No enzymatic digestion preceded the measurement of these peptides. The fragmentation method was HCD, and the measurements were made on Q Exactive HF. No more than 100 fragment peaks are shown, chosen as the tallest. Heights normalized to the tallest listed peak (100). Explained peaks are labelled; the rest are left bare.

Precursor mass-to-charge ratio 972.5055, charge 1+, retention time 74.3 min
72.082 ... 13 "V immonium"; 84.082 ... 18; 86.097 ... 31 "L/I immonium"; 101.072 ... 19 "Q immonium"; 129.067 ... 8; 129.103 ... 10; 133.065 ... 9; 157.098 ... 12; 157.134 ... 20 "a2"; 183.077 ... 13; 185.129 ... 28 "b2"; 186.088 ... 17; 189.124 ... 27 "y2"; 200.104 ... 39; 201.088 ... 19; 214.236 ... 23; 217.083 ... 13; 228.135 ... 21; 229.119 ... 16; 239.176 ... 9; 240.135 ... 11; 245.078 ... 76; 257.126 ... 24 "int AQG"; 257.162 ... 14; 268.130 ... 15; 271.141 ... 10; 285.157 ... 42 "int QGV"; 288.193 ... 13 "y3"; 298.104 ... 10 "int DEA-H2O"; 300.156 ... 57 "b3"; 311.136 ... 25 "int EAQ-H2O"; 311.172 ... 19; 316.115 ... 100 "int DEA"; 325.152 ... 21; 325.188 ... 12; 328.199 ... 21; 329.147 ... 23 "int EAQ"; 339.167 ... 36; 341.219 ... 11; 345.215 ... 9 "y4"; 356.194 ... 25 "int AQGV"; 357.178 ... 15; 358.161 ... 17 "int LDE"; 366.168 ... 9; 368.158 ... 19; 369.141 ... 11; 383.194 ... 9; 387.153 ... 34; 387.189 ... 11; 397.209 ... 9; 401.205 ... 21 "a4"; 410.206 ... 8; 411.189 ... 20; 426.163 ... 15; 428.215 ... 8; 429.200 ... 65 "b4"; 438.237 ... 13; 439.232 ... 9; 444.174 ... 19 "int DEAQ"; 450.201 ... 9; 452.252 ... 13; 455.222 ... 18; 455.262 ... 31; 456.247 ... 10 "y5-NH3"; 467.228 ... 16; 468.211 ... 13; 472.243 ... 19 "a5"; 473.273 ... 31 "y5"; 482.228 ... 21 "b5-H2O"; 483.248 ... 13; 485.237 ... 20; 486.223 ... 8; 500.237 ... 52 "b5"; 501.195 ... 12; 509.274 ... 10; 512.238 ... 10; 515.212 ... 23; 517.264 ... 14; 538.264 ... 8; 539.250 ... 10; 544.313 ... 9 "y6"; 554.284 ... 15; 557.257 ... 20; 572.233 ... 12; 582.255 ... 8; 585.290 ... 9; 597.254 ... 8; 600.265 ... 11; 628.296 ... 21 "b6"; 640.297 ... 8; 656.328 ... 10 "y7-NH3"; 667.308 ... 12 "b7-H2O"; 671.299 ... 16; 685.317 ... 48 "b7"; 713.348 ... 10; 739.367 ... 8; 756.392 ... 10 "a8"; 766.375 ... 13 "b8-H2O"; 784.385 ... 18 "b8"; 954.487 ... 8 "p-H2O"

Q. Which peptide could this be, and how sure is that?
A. ALDEAQGVGL
Estimated confidence: very strong, 99%

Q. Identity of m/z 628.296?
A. m/z 628.296 corresponds to b6, i.e. the first 6 residues (ALDEAQ), charge 1+.

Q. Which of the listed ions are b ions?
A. b2, b3, b4, b5, b6, b7 and b8.

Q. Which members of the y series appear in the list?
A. y2, y3, y4, y5 and y6.

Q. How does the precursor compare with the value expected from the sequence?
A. A theoretical m/z of 972.4997 puts the error at +6.0 ppm.